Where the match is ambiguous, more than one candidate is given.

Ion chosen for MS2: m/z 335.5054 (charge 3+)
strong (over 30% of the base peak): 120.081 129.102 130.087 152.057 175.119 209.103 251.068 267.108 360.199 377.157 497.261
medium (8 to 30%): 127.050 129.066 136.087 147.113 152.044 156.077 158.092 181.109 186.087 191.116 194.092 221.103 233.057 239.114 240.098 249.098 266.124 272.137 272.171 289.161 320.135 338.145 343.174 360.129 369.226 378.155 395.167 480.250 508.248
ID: HEQLHANR
Chance of being right: 99%
PTMs: none; Monoisotopic mass: 1003.4948 Da; Precursor mass error: -0.4 ppm; Intensity explained: 50%; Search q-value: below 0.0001; Protein match: Arginine--tRNA ligase (argS, B4ETN5); Protein positions: 325-332; Residues whose order the peaks leave open: H1-E2
Ions assigned:
175.12: y1+
289.16: y2+
360.20: y3+
497.26: y4+
267.11: b2+
395.17: b3+
508.25: b4+
158.09: y1-NH3+
272.14: y2-NH3+
343.17: y3-NH3+
249.10: b2-H2O+
377.16: b3-H2O+
239.11: a2+
181.11: int(HA-CO)
186.09: int(AN)
209.10: int(HA)

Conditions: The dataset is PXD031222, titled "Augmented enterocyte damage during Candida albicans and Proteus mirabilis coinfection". The study's record names Candida albicans and Proteus mirabilis HI4320. Conditions of this sample: strain: HI4320; medium: KBM cell culture medium; treatment: none (unconditioned medium); time: 5 h. Proteins were digested with trypsin. Instrument of acquisition: Q Exactive HF.